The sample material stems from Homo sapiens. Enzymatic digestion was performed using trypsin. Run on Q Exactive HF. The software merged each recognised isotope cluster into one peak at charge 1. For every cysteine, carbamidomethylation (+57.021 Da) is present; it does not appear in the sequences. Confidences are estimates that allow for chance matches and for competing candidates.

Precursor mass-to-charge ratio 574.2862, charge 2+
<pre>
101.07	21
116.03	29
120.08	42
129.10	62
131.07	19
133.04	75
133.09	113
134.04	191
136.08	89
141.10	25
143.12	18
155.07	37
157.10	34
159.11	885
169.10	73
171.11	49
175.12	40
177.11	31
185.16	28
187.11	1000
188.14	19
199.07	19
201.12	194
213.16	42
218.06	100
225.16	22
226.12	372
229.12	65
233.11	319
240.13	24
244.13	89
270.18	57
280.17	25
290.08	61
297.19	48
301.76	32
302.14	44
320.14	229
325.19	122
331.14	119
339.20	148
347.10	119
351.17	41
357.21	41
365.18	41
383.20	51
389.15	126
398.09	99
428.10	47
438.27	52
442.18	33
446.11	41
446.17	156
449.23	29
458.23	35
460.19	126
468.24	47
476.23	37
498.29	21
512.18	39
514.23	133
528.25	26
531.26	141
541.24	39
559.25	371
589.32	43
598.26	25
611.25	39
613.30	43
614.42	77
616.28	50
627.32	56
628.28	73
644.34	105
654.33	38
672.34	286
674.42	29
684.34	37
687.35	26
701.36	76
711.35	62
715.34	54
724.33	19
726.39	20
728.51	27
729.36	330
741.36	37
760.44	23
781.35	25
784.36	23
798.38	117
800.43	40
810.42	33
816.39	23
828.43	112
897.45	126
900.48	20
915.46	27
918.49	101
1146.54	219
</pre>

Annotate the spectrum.
y1 at 134.04, y2 at 233.11, y3 at 320.14, y5 at 476.23, y6 at 589.32, b2 at 171.11, b3 at 331.14, b4 at 460.19, b5 at 559.25, b6 at 672.34, b7 at 729.36, b8 at 828.43, b9 at 915.46, y1-H2O at 116.03, y3-H2O at 302.14, b4-H2O at 442.18, b5-H2O at 541.24, b6-H2O at 654.33, b7-H2O at 711.35, b8-H2O at 810.42, b9-H2O at 897.45, a2 at 143.12, a5 at 531.26, a6 at 644.34, a7 at 701.36, a8 at 800.43, int. GVS-H2O at 226.12, int. GVS at 244.13, int. VLG at 270.18, int. GCE at 347.10, int. LGVS at 357.21, int. CEV at 389.15, int. GCEV at 446.17, immonium C(cam) at 133.04

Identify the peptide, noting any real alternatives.
LGCEVLGVSVD [99%]